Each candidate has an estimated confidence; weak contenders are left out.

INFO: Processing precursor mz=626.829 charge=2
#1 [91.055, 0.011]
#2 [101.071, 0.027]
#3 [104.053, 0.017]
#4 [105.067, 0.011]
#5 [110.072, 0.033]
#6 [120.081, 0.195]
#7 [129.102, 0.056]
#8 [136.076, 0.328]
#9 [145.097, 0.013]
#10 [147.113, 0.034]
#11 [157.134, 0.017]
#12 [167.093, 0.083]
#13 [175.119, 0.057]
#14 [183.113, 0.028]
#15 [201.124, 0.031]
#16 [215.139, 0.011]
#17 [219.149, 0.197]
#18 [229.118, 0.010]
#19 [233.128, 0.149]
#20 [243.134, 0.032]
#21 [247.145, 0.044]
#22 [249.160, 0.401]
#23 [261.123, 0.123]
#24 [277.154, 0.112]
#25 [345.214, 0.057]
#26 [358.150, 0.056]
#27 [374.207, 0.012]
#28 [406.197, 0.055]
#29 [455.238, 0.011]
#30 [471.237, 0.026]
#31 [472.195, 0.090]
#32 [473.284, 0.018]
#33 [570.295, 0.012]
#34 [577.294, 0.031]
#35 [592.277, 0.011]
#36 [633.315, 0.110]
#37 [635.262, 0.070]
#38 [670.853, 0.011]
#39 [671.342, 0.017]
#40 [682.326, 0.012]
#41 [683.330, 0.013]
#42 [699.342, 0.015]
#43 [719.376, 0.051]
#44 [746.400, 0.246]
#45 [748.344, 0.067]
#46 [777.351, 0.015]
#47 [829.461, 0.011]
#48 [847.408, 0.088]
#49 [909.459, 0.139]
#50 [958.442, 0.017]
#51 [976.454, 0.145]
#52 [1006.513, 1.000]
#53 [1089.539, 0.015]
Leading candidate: VFPYLC[Carbamidomethyl]QAVR (0.99)
Mods: carbamidomethylation on C6
Molecular formula: C58H89N15O14S
Calculated mass: 1251.6434 Da
Share of listed intensity explained: 72%
Cleavages seen: 7 of 9
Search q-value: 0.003
From protein: DNA replication licensing factor MCM6 (NEMVEDRAFT_v1g192492, A7SQR1)
Location: 80-89
Precursor neutral mass: 1251.643 Da
Fragment annotation: 101.07 is imm Q, 120.08 is imm F, 136.08 is imm Y, 175.12 is y1, 219.15 is a2, 233.13 is int. PY-CO, 247.15 is b2, 249.16 is int. YL-CO, 261.12 is int. PY, 277.15 is int. YL, 374.21 is int. PYL, 455.24 is y7^2, 473.28 is y4, 577.29 is y9^2, 633.32 is y5, 746.40 is y6, 909.46 is y7, 1006.51 is y8

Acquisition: The sample derives from Nematostella vectensis. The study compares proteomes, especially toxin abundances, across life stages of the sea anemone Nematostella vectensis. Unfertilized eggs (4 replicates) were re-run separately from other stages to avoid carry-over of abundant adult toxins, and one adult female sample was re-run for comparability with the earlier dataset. The peptides result from digestion with trypsin. Mass spectrometer: Q Exactive. Peaks come from MaxQuant's processed lists, in which most multiply charged fragments are given as 1+.